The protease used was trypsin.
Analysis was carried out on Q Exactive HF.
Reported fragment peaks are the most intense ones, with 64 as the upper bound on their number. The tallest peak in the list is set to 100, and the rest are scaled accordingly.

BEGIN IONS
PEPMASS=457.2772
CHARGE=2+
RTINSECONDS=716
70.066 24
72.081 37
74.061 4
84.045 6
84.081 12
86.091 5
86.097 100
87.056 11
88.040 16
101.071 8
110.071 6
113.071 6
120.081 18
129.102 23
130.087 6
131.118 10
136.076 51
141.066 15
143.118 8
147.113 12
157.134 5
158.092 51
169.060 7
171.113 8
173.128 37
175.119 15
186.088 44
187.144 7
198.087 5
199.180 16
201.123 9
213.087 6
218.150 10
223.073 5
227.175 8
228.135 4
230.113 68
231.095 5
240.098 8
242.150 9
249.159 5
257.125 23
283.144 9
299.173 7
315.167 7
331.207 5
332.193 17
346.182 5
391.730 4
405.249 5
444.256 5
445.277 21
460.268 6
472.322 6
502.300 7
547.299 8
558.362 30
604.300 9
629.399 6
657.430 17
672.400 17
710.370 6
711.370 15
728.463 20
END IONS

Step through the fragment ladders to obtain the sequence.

With m/z 457.2772 and charge 2+, the precursor has a neutral mass of 912.540 Da.

Beginning at water plus a proton (19.018), read the y ions from the C-terminus:
y1 147.113: +128.095 = K
y2 218.150: +71.037 = A
y3 332.193: +114.043 = N
y4 445.277: +113.084 = L/I
y5 558.362: +113.085 = L/I
y6 657.430: +99.068 = V
y7 728.463: +71.033 = A
Last y -> MH+ (whole peptide): 185.08 = a gap that fits A + N, or G + Q (order open)

Take a proton (1.007) as the start and read the b series from the N-terminus:
b2 186.088: +185.081 = a gap that fits A + N, or G + Q (order open)
b3 257.125: +71.037 = A

Sequence with mass gaps: [185.081]AVLLNAK. Leu and Ile weigh the same, so both are written L.

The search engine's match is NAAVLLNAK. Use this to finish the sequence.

185.081 Da is NA, whose residues add up to 185.080.
The peptide's calculated mass is 912.539 Da.

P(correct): 99%
Peak labels: 72.081: imm. V, 84.081: imm. K-NH3, 86.097: imm. L/I, 87.056: a(1), 129.102: y(1)-H2O, 130.087: y(1)-NH3, 143.118: int AV-CO, 147.113: y(1), 158.092: a(2), 169.060: b(2)-NH3, 171.113: int AV, 186.088: b(2), 199.180: int LL-CO, 201.123: y(2)-NH3, 218.150: y(2), 227.175: int LL, 228.135: int LN, 240.098: b(3)-NH3, 242.150: int AAV, 257.125: b(3), 299.173: int LNA, 315.167: y(3)-NH3, 332.193: y(3), 445.277: y(4), 558.362: y(5), 657.430: y(6), 728.463: y(7)